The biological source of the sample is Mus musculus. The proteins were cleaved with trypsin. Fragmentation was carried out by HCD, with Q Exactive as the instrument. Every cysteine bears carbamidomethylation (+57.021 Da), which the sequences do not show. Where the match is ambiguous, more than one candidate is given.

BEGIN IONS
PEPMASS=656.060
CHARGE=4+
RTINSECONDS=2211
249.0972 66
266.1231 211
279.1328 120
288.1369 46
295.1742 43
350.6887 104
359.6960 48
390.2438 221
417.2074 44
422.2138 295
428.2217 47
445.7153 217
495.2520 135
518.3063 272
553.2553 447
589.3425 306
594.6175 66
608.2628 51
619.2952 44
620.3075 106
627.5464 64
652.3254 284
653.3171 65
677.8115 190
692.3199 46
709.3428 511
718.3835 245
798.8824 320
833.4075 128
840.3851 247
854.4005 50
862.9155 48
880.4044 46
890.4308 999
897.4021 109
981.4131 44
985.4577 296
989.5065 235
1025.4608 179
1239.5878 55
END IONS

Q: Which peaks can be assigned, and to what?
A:
mz,ion
390.2438,y3
518.3063,y4
589.3425,y5
295.1742,y5++
718.3835,y6
359.6960,y6++
833.4075,y7
417.2074,y7++
890.4308,y8
445.7153,y8++
989.5065,y9
495.2520,y9++
1239.5878,y11
620.3075,y11++
677.8115,y12++
798.8824,y13++
862.9155,y14++
594.6175,y15+++
985.4577,y17++
266.1231,b2
422.2138,b4
553.2553,b5
652.3254,b6
709.3428,b7
840.3851,b8
897.4021,b9
1025.4608,b10
350.6887,y6-H2O++
854.4005,y14-NH3++
249.0972,b2-NH3
692.3199,b7-NH3
288.1369,GVM internal
428.2217,GQK(+114.04) internal
608.2628,K(+114.04)DSY internal

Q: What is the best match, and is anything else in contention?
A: HQGVMVGMGQK(+114.04)DSYVGDEAQSKR
Confidence: 99%

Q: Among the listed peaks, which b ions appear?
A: b2, b4, b5, b6, b7, b8, b9 and b10.

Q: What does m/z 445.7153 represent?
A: m/z 445.7153 = y8++; the last 8 residues (GDEAQSKR), charge 2+.

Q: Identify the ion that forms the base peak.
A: m/z 890.4308 is y8: the last 8 residues (GDEAQSKR), charge 1+.

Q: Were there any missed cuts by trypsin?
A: Yes: after K22 (1 in all).